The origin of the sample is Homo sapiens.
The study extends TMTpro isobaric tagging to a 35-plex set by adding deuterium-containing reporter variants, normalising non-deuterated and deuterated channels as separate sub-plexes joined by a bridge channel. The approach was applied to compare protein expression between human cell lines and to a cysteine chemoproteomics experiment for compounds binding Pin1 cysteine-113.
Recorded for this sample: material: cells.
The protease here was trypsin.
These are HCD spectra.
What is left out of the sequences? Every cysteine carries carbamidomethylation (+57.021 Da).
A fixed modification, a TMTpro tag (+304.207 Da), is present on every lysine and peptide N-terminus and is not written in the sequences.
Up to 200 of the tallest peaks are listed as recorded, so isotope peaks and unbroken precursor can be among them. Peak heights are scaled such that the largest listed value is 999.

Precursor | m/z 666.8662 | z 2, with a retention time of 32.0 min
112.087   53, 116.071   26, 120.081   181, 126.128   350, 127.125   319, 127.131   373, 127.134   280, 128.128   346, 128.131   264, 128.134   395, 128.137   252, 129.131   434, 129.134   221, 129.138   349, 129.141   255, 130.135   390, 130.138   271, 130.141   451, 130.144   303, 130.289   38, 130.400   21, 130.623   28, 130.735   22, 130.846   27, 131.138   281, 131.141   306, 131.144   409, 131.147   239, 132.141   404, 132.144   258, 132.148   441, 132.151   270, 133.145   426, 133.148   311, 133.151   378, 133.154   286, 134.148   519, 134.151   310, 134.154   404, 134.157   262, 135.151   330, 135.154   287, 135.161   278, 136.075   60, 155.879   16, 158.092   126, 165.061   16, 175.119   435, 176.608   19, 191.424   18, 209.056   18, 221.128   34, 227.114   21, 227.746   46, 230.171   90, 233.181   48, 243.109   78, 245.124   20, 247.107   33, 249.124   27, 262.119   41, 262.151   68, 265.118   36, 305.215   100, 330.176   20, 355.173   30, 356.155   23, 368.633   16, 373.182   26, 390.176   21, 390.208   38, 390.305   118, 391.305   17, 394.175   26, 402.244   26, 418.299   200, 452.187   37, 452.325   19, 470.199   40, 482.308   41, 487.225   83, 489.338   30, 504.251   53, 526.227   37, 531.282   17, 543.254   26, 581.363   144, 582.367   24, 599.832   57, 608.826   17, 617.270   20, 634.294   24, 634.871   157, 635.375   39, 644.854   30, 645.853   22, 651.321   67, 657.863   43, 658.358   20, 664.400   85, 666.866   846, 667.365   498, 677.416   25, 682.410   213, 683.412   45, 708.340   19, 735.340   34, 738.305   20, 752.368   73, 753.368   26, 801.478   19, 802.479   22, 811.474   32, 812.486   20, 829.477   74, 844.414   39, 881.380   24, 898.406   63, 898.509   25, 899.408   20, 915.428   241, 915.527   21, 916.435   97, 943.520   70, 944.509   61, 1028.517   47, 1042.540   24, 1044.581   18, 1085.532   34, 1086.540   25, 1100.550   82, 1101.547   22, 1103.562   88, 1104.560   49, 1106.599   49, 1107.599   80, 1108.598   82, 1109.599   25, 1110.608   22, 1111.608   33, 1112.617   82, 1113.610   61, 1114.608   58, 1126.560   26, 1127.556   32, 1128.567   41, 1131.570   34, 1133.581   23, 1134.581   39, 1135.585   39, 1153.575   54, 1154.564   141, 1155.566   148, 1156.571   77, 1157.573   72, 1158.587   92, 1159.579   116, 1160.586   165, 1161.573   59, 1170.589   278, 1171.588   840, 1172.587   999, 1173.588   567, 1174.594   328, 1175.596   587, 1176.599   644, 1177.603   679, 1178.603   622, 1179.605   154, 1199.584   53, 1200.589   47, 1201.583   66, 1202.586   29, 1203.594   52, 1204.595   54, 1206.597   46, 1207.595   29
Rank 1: IYTFNQSR (99%)
Calculated monoisotopic mass: 1331.7158 Da
Precursor mass error: +1.5 ppm
From protein: UTP--glucose-1-phosphate uridylyltransferase (UGP2, Q16851)
Location: 185-192
Taxon: Homo sapiens
Annotation:
| m/z | ion |
|---|---|
| 175.12 | y1 |
| 262.15 | y2 |
| 390.21 | y3 |
| 504.25 | y4 |
| 651.32 | y5 |
| 752.37 | y6 |
| 915.43 | y7 |
| 418.30 | b1 |
| 581.36 | b2 |
| 682.41 | b3 |
| 829.48 | b4 |
| 943.52 | b5 |
| 158.09 | y1-17 |
| 245.12 | y2-17 |
| 373.18 | y3-17 |
| 487.23 | y4-17 |
| 634.29 | y5-17 |
| 735.34 | y6-17 |
| 898.41 | y7-17 |
| 664.40 | b3-18 |
| 811.47 | b4-18 |
| 390.31 | a1 |
| 801.48 | a4 |
| 915.53 | a5 |
| 657.86 | precursor-18^2 |
| 666.87 | precursor^2 |
| 390.18 | FNQ internal |
| 526.23 | YTFN internal |
| 112.09 | imm R-17 |
| 120.08 | imm F |
| 136.08 | imm Y |
| 305.22 | tag ion |
| 126.13 | tag reporter |
| 127.13 | tag reporter |
| 127.13 | tag reporter |
| 127.13 | tag reporter |
| 128.13 | tag reporter |
| 128.13 | tag reporter |
| 128.13 | tag reporter |
| 128.14 | tag reporter |
| 129.13 | tag reporter |
| 129.13 | tag reporter |
| 129.14 | tag reporter |
| 129.14 | tag reporter |
| 130.14 | tag reporter |
| 130.14 | tag reporter |
| 130.14 | tag reporter |
| 130.14 | tag reporter |
| 131.14 | tag reporter |
| 131.14 | tag reporter |
| 131.14 | tag reporter |
| 131.15 | tag reporter |
| 132.14 | tag reporter |
| 132.14 | tag reporter |
| 132.15 | tag reporter |
| 132.15 | tag reporter |
| 133.15 | tag reporter |
| 133.15 | tag reporter |
| 133.15 | tag reporter |
| 133.15 | tag reporter |
| 134.15 | tag reporter |
| 134.15 | tag reporter |
| 134.15 | tag reporter |
| 134.16 | tag reporter |
| 135.15 | tag reporter |
| 135.15 | tag reporter |
| 135.16 | tag reporter |
| 391.31 | a1 isotope |
| 582.37 | b2 isotope |
| 667.37 | precursor^2 isotope |
| 683.41 | b3 isotope |
| 753.37 | y6 isotope |
| 899.41 | y7-17 isotope |
| 916.44 | y7 isotope |